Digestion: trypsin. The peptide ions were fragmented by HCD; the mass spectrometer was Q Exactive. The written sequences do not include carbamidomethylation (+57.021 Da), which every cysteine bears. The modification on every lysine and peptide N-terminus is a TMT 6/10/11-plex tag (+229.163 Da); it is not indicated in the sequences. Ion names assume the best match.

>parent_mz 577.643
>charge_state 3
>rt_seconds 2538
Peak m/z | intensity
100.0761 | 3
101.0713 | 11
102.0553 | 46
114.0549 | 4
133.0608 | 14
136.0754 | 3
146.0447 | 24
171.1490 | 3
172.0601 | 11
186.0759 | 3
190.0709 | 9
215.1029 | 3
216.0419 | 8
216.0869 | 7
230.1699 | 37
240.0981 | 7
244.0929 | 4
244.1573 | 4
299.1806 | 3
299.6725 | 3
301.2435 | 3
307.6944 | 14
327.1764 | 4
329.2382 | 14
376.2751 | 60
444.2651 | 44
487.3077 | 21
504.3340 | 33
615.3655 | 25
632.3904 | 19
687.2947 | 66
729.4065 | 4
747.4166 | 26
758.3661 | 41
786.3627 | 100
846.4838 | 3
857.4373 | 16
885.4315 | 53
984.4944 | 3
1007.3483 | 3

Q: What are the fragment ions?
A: 101.0713: imm. Q, 136.0754: imm. Y, 215.1029: int VD, 216.0419: imm. Y(ph), 230.1699: intact tag, 244.0929: int DQ, 244.1573: y2-NH3^2, 301.2435: a1, 329.2382: b1, 376.2751: y1, 444.2651: b2, 487.3077: y2-NH3, 504.3340: y2, 615.3655: y3-NH3, 632.3904: y3, 687.2947: b3, 729.4065: y4-H2O, 747.4166: y4, 758.3661: a4, 786.3627: b4, 846.4838: y5, 857.4373: a5, 885.4315: b5, 984.4944: b6

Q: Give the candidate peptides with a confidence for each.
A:
1. VDY(ph)VVVDQQK - 0.99

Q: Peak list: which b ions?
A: b1, b2, b3, b4, b5 and b6.

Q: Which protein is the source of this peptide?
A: GRB2-associated-binding protein 1 (GAB1, Q13480), residues 657 to 666.